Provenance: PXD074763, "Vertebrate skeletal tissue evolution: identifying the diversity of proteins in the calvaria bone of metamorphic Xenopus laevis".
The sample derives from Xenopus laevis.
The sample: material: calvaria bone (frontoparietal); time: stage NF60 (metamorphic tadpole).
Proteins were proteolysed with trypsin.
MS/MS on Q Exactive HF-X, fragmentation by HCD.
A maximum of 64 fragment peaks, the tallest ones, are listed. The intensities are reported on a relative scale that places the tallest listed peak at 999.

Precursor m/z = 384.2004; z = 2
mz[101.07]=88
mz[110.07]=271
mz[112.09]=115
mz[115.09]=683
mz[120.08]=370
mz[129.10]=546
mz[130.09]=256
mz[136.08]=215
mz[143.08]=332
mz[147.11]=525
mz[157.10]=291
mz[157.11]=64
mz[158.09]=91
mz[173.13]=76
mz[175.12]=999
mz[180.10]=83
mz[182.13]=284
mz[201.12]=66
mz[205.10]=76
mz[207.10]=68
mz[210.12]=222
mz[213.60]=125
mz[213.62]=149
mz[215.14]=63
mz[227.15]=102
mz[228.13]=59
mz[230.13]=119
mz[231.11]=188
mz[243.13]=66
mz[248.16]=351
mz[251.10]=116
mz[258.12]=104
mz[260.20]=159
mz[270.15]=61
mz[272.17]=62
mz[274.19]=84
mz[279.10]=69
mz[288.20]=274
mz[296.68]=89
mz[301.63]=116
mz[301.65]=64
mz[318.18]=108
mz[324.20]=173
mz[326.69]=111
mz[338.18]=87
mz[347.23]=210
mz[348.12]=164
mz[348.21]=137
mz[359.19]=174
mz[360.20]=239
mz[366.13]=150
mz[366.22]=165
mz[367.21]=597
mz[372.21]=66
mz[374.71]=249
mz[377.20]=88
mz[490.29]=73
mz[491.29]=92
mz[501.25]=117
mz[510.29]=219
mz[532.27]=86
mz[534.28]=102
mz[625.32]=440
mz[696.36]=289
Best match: AADYSLK
Match probability: 99%
Modifications: none; Elemental formula: C34H54N8O12; Precursor error: +0.2 ppm; Backbone bonds with an ion: 6 of 6; Neutral mass: 766.386 Da
Peak annotations: 147.11 y1; 260.20 y2; 347.23 y3; 510.29 y4; 625.32 y5; 696.36 y6; 143.08 b2; 129.10 y1-H2O; 130.09 y1-NH3; 115.09 a2; 348.12 internal DYS-H2O; 366.13 internal DYS; 136.08 imm(Y)